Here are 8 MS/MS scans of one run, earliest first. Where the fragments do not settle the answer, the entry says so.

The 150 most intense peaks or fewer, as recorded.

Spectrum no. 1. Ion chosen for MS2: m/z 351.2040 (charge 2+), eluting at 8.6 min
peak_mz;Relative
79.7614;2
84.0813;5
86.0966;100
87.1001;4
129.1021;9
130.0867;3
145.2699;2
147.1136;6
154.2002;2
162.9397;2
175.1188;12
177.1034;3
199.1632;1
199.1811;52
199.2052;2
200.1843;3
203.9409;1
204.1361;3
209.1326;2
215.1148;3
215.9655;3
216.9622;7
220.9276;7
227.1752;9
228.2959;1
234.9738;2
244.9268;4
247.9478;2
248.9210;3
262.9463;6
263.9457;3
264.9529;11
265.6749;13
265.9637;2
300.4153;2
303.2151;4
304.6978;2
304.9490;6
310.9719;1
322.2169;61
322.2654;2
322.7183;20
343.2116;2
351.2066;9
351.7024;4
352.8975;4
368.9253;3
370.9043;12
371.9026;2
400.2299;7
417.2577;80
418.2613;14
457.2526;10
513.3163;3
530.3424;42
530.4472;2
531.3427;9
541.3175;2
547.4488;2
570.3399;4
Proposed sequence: unidentified

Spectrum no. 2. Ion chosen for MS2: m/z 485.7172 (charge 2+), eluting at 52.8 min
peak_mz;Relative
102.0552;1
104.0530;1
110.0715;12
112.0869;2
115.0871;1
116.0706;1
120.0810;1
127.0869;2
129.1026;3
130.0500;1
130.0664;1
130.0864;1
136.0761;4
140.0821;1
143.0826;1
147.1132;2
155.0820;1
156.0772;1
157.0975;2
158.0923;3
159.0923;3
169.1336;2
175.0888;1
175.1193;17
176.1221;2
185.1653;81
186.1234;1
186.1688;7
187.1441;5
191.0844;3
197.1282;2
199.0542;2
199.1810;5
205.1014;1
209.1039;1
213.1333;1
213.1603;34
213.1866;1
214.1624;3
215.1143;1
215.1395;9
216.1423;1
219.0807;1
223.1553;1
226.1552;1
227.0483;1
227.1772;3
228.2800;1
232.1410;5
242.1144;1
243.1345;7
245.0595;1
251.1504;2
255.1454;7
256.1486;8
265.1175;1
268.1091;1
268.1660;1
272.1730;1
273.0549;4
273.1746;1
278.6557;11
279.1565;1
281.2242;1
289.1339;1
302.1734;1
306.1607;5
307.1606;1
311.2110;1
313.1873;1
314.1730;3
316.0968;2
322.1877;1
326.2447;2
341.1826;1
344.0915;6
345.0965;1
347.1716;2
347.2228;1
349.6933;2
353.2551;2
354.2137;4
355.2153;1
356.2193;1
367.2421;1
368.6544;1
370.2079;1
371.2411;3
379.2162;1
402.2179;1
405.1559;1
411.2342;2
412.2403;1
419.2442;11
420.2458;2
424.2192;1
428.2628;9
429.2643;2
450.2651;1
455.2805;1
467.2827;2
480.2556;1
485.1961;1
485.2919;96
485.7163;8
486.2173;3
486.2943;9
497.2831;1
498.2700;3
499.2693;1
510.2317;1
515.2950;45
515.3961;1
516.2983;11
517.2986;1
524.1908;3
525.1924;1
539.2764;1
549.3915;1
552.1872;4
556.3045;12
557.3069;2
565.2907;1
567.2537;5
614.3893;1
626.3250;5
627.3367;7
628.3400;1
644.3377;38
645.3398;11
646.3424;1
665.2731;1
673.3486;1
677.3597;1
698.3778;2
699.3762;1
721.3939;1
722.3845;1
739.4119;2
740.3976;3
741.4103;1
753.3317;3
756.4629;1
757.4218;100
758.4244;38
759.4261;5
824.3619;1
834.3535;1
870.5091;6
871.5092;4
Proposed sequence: unidentified
Several fragments fit a peptide of similar m/z: VILESGPVR, charge 2, m/z 485.29; its peaks: y1 175.1193, b2 213.1603, b3 326.2447, y3 371.2411, y4 428.2628, y5 515.2950, y6 644.3377, y7 757.4218, y8 870.5091

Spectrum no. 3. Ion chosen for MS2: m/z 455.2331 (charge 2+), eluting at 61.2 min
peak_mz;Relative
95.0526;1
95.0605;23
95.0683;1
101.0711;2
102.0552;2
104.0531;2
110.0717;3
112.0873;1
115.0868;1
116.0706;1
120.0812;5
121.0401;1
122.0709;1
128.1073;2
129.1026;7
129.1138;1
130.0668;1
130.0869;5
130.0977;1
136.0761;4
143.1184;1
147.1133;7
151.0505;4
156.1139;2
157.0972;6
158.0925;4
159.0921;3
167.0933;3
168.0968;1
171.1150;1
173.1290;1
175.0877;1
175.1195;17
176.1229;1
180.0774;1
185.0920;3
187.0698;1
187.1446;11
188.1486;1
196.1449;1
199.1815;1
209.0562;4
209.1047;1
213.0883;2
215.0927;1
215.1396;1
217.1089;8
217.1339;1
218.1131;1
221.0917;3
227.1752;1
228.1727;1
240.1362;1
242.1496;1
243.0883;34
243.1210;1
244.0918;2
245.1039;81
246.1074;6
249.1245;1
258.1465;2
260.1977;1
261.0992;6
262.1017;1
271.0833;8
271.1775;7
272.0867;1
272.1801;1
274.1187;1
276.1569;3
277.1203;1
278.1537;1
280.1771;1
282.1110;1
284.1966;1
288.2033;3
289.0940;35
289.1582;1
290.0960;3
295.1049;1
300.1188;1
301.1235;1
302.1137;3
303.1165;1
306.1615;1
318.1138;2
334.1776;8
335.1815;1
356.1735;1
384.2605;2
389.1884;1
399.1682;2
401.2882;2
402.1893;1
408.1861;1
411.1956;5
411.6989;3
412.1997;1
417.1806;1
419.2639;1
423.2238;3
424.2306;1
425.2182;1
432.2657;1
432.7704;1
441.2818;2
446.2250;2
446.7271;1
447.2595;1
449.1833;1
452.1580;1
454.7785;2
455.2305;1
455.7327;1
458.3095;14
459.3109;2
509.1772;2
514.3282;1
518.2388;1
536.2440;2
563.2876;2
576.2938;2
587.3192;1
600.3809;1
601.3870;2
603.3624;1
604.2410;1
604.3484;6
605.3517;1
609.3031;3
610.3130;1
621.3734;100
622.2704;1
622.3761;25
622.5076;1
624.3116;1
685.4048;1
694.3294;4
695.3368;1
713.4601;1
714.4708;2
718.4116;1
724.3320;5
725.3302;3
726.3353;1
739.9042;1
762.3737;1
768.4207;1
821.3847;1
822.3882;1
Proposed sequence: no reliable match
Several fragments fit a peptide of similar m/z: SPDWFEK, charge 2, m/z 454.71; its peaks: y1 147.1133, b2 185.0920, y2 276.1569, b3 300.1188, y3 423.2238, y4 609.3031, y5 724.3320, y6 821.3847

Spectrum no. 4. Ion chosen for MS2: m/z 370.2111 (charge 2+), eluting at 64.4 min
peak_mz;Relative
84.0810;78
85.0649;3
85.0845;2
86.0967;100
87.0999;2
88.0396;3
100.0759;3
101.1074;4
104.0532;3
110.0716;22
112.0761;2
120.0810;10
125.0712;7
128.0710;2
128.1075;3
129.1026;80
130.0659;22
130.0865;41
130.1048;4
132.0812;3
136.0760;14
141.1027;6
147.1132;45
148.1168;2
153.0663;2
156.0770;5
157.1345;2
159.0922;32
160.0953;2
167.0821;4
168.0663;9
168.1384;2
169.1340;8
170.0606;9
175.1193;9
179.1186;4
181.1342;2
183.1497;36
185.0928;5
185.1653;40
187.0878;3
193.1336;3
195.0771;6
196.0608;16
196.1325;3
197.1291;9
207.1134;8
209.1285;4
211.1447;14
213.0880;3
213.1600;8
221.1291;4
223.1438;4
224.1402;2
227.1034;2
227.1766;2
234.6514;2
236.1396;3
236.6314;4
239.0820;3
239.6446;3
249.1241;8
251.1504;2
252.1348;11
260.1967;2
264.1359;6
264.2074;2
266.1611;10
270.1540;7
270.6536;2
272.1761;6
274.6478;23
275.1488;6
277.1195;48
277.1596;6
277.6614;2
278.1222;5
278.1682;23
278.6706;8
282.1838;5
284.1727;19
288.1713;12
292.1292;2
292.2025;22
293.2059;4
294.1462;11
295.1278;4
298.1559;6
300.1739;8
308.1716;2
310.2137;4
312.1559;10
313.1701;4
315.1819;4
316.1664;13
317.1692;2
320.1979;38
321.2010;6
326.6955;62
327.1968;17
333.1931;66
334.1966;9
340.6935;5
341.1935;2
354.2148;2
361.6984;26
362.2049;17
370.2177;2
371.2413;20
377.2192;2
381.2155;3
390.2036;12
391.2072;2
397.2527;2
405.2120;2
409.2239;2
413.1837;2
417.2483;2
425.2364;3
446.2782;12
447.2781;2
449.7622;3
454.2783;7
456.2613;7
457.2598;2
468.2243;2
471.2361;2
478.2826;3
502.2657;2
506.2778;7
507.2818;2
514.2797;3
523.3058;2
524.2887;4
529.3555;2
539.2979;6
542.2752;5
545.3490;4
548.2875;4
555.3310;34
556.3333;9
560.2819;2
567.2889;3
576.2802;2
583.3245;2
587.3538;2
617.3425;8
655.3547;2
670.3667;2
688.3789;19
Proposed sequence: not identified
Several fragments fit a peptide of similar m/z: LVPLAYGIHK, charge 3, m/z 370.89; its peaks: y1 147.1132, b2 213.1600, y2 284.1727, b3 310.2137, y3 397.2527, y4 454.2783, y5 617.3425, y6 688.3789

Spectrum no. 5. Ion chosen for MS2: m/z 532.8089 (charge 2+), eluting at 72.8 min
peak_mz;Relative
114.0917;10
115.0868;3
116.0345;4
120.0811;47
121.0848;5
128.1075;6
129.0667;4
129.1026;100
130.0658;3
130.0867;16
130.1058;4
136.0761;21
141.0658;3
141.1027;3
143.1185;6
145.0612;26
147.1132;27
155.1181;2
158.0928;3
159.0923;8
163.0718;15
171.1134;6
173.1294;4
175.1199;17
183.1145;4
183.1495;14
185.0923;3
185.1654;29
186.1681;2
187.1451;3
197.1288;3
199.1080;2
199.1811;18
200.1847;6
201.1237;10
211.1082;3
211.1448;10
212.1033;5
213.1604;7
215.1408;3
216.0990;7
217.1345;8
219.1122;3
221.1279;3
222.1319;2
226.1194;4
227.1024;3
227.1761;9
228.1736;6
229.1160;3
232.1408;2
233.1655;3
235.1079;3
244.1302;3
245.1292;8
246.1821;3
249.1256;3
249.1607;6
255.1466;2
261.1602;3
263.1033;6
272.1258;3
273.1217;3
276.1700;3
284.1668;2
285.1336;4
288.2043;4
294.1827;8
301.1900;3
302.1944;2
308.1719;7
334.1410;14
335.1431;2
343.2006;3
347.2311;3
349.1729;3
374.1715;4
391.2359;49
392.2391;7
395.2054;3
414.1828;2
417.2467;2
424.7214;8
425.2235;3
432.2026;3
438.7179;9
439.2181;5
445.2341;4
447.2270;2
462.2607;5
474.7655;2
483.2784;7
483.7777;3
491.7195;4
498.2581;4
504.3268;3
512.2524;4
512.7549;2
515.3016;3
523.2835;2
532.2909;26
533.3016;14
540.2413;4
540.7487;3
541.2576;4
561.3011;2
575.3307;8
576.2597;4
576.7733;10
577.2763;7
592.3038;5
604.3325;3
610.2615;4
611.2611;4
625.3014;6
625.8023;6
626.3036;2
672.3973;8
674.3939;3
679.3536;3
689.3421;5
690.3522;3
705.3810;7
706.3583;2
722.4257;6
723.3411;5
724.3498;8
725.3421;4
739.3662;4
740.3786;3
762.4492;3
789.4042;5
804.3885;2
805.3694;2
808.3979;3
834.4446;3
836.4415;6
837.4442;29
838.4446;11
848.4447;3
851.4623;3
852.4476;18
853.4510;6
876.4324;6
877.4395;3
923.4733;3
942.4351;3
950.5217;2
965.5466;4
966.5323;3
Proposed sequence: VKDFAIPFK (medium); alternatively VIFTEQTVK (very low)
Peaks accounted for (best match):
y1: 147.1132
y2: 294.1827
y3: 391.2359
y6: 722.4257
y8: 965.5466
y8 2+: 483.2784
b2: 228.1736
b3: 343.2006
b5: 561.3011
b6: 674.3939
y1-H2O: 129.1026
y1-NH3: 130.0867
y2-H2O: 276.1700
y8-NH3 2+: 474.7655
b2-NH3: 211.1448
internal DFA: 334.1410
internal DFAI: 447.2270
immonium F: 120.0811
immonium F isotope: 121.0848
y1-H2O isotope: 130.1058
internal DFA isotope: 335.1431
y3 isotope: 392.2391
y8 2+ isotope: 483.7777

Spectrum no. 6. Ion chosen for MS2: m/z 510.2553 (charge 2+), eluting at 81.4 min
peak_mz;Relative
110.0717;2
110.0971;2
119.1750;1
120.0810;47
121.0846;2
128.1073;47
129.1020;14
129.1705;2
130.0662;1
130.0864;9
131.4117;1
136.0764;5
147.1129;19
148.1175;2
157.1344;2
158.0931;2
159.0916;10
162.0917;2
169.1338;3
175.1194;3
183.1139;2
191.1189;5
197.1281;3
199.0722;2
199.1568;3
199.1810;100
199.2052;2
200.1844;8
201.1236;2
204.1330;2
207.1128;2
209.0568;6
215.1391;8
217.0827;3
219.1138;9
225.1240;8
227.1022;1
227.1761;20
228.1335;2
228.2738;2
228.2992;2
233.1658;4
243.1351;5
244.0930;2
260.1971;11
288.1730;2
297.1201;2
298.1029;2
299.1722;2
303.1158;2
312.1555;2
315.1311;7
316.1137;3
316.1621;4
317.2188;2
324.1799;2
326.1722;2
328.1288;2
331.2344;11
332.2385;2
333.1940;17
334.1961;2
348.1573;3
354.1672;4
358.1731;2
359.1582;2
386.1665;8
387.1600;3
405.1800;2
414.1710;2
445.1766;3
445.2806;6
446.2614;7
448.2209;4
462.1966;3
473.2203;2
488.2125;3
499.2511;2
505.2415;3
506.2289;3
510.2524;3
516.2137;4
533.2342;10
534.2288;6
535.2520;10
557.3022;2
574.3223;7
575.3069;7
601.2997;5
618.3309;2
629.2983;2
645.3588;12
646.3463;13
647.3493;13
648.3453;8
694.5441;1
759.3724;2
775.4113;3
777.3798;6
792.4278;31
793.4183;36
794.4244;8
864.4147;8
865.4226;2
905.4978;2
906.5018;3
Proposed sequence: unknown
Several fragments fit a peptide of similar m/z: LIFAENAIK, charge 2, m/z 509.80; its peaks: y1 147.1129, b2 227.1761, y2 260.1971, y3 331.2344, b4 445.2806, b5 574.3223, y6 645.3588, y7 792.4278

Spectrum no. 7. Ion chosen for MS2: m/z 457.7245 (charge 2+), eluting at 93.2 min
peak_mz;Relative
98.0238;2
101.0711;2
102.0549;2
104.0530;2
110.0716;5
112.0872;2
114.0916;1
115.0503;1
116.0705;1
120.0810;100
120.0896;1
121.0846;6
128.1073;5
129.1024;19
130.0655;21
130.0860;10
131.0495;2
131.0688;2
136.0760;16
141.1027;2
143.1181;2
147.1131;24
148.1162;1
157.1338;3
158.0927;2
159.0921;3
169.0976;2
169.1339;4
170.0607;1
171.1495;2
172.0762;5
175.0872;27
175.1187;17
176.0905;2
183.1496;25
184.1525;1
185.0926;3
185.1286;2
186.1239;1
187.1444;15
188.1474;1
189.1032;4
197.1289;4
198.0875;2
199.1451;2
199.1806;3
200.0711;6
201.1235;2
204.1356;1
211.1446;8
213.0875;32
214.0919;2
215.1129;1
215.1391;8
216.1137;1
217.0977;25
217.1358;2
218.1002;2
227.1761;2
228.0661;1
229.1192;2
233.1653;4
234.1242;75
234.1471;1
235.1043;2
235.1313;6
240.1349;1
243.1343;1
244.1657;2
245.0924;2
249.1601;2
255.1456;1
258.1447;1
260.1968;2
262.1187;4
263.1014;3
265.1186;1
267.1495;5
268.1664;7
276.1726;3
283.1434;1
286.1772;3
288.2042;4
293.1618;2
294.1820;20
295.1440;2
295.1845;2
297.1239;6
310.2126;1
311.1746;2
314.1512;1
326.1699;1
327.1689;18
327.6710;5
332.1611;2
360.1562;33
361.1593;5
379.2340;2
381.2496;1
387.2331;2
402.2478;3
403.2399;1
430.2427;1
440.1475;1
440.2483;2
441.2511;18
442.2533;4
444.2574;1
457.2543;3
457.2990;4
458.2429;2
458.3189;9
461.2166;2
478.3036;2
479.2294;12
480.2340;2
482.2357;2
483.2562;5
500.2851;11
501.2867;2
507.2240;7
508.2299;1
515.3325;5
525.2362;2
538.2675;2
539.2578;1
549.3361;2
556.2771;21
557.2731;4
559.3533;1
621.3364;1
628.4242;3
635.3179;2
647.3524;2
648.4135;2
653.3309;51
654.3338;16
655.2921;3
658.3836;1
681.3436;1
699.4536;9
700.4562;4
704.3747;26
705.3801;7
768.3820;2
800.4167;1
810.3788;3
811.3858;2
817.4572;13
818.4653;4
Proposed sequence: NFPDFFK (medium)
Peaks accounted for:
y1: 147.1131
y2: 294.1820
y3: 441.2511
y4: 556.2771
y5: 653.3309
y5 2+: 327.1689
b2: 262.1187
y1-H2O: 129.1024
y1-NH3: 130.0860
y2-H2O: 276.1726
y4-H2O: 538.2675
y5-H2O: 635.3179
b2-NH3: 245.0924
a2: 234.1242
internal PD-CO: 185.0926
internal PD: 213.0875
internal DF: 263.1014
internal FF-CO: 267.1495
internal FF: 295.1440
internal FPD: 360.1562
internal FPDF: 507.2240
immonium F: 120.0810
immonium F isotope: 121.0846
y1 isotope: 148.1162
internal PD isotope: 214.0919
y2 isotope: 295.1845
y5 2+ isotope: 327.6710
internal FPD isotope: 361.1593
y3 isotope: 442.2533
internal FPDF isotope: 508.2299
y5 isotope: 654.3338

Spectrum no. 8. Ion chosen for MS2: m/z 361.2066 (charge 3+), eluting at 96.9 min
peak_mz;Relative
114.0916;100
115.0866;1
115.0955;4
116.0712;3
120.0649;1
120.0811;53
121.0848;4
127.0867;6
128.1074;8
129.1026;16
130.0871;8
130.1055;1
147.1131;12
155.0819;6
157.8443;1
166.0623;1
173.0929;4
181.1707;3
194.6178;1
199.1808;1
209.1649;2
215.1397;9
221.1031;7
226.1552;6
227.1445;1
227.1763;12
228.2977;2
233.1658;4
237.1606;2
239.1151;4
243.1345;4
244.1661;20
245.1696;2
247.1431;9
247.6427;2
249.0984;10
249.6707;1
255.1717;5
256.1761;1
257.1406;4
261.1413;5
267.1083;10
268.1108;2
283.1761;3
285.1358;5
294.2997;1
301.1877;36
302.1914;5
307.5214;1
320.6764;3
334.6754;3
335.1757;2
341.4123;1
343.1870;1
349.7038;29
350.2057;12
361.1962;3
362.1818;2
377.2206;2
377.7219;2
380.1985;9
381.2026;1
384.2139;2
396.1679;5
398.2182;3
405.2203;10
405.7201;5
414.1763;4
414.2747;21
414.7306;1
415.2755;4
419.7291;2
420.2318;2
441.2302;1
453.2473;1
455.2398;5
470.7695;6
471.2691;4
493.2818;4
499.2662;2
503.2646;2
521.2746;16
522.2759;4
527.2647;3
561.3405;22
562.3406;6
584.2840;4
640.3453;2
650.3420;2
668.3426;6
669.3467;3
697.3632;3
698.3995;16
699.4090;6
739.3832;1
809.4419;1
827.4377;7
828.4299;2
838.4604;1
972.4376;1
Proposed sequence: no peptide assigned

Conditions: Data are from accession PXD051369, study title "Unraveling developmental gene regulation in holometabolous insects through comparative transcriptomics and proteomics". Source species: Bombyx mori. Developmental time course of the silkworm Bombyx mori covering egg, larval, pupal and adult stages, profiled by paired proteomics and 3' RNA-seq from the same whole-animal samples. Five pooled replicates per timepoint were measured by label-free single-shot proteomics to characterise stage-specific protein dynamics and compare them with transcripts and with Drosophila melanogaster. enzyme=trypsin. These are HCD spectra acquired on Orbitrap Exploris 480.